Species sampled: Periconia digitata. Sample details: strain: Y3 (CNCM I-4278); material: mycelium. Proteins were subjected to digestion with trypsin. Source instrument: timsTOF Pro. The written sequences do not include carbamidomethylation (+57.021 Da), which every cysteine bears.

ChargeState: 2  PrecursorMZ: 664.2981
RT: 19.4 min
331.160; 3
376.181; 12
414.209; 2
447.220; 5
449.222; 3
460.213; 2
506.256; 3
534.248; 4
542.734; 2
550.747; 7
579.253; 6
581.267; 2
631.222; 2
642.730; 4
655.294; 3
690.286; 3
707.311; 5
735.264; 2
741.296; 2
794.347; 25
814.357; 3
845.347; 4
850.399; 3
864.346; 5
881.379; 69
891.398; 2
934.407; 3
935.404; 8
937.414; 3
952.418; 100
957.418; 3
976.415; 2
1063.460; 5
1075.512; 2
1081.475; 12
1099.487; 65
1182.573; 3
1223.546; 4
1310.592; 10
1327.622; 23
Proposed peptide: DLFASSQTSEDK (prob. 99%)
Elemental formula: C55H86N14O24
Calculated monoisotopic mass: 1326.5939 Da
Error: -9.3 ppm
Bond coverage: 8 of 11
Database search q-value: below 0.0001
Source protein: Maintenance of telomere capping protein 1 (PDIGIT_LOCUS10976, A0A9W4UKW3)
Location: 352-363
Protein's organism: Periconia digitata
Precursor neutral mass: 1326.582 Da
Peak annotations: 579.253 y5, 707.311 y6 +Q, 794.347 y7 +S, 881.379 y8 +S, 952.418 y9 +A, 1099.487 y10 +F, 376.181 b3 +DLF, 447.220 b4 +A, 534.248 b5 +S, 850.399 b8 +SQT, 937.414 b9 +S, 690.286 y6-NH3, 864.346 y8-NH3, 934.407 y9-H2O, 935.404 y9-NH3, 1081.475 y10-H2O, 506.256 a5, 655.294 precursor-H2O++